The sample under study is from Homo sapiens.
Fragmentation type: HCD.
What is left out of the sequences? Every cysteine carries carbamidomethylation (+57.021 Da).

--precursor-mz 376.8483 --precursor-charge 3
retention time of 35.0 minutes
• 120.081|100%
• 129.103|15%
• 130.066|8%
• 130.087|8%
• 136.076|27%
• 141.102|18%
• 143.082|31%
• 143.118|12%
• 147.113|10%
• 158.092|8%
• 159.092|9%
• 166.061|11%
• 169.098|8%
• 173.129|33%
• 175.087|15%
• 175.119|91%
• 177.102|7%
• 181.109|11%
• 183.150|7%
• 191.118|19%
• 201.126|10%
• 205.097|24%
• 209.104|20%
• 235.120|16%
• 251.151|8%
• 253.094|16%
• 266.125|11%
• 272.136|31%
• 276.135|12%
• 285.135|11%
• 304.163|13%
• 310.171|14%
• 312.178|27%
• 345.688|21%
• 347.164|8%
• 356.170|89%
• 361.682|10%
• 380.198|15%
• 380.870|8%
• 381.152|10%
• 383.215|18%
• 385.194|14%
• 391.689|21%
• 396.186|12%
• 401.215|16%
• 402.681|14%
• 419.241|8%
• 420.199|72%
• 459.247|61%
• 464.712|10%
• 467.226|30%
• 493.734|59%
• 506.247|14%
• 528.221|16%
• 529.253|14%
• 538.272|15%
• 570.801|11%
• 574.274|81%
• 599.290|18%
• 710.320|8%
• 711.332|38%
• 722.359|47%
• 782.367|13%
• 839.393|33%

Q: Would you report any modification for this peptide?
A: None.

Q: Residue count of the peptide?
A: Number of residues: 10.

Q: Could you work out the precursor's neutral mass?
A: The value is 1127.523 Da, the product of (m/z − 1.00728) and 3.

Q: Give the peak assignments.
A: F immonium = 120.081, y1 = 175.119, y5^2 = 356.170, y4 = 574.274, y7^2 = 420.199, y3 = 459.247, y8^2 = 493.734, y5 = 711.332, y7 = 839.393, b2 = 143.082, y2 = 312.178, int(FG) = 205.097, y6^2 = 391.689, int(AH) = 209.104, int(HD) = 253.094, y9^2 = 529.253, y6 = 782.367, int(AFG) = 276.135, int(FH) = 285.135, int(AH-CO) = 181.109, int(GAH) = 266.125, int(GAHD) = 381.152, y1-NH3 = 158.092, y5-H2O^2 = 347.164, int(FG-CO) = 177.102

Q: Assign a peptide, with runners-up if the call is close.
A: AAFGAHDFHR (confidence 0.99)

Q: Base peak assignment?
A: m/z 120.081 is assigned as F immonium, that is, the immonium ion of phenylalanine.

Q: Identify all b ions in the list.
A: b2.

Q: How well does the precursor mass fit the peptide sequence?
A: Computed m/z 376.8493, giving -2.7 ppm error.

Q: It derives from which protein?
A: E3 ubiquitin-protein ligase BRE1B (RNF40, O75150), residues 988 to 997.